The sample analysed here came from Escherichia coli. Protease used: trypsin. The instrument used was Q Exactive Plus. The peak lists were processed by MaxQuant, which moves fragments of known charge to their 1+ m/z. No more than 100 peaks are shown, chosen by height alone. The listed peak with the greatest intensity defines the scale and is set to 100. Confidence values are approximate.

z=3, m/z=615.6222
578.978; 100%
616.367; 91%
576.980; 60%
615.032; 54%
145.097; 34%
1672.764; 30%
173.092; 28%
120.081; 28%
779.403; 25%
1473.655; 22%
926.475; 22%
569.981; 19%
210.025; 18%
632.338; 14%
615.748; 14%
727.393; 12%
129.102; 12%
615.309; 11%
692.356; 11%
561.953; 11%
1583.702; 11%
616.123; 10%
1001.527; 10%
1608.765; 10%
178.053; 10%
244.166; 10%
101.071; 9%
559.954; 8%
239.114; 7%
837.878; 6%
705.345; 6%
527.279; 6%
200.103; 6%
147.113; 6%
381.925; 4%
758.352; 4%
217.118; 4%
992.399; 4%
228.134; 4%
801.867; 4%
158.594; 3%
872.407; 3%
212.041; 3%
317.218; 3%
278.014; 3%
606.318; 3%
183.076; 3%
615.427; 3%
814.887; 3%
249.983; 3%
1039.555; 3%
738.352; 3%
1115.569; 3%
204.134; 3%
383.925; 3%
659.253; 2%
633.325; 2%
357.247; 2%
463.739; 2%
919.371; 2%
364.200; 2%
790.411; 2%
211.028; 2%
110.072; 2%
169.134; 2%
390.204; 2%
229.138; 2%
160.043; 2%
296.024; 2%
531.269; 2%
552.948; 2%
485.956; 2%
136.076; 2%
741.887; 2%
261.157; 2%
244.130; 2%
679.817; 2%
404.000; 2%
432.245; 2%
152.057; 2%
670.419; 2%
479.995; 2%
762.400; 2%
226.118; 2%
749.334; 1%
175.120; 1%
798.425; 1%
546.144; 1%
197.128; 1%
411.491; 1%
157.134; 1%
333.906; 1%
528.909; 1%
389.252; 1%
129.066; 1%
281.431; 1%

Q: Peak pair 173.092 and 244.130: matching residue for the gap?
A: It works out to 71.038, which fits alanine (A) (residue mass 71.037).

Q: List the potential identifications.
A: TAAQDGDM(ox)IFFGADNKK [secure, 99%]

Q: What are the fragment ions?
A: {"147.113": "y1+", "389.252": "y3+", "632.338": "y6+", "779.403": "y7+", "390.204": "y7++", "926.475": "y8+", "463.739": "y8++", "1039.555": "y9+", "679.817": "y12++", "1473.655": "y13+", "1672.764": "y15+", "872.407": "y16++", "173.092": "b2+", "244.130": "b3+", "659.253": "b7+", "919.371": "b9+", "129.102": "y1-H2O+", "1583.702": "y14-H2O+", "1608.765": "y15-CH4SO+", "226.118": "b3-H2O+", "145.097": "a2+", "101.071": "Q immonium", "120.081": "F immonium"}